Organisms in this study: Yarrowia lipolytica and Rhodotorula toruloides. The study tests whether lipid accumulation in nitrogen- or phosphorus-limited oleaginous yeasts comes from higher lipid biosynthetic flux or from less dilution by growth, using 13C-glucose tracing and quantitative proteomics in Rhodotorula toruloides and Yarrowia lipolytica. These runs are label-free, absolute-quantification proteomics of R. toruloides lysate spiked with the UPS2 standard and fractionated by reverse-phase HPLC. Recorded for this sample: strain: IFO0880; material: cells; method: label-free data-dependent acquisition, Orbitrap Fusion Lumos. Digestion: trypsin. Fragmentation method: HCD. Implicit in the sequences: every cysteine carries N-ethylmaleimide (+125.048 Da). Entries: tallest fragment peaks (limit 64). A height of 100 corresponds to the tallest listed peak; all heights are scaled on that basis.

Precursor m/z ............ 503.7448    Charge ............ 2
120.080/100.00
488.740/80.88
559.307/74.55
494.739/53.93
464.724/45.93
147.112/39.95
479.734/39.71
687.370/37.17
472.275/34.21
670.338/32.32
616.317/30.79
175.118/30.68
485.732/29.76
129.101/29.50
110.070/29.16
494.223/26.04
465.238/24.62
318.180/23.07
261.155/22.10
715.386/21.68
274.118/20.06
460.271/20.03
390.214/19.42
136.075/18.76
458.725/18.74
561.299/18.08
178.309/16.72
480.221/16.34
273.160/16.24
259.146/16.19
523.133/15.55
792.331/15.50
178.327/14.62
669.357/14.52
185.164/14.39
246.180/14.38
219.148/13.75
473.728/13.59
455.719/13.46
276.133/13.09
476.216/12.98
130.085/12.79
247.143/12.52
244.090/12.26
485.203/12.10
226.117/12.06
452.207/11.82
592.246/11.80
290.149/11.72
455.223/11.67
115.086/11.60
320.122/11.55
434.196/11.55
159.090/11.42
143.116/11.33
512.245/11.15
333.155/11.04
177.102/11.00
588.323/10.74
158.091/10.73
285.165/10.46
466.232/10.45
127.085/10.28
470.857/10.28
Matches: {"DGFQSPEVK": "98%"}
Mods: none
Formula: C44H67N11O16
Calculated monoisotopic mass: 1005.4767 Da
Error: -1.7 ppm
Intensity explained: 33%
Annotation: 147.112 -> y(1)+; 246.180 -> y(2)+; 472.275 -> y(4)+; 559.307 -> y(5)+; 687.370 -> y(6)+; 320.122 -> b(3)+; 129.101 -> y(1)-H2O+; 130.085 -> y(1)-NH3+; 669.357 -> y(6)-H2O+; 670.338 -> y(6)-NH3+; 494.739 -> p-H2O++; 333.155 -> int. GFQ; 120.080 -> F immonium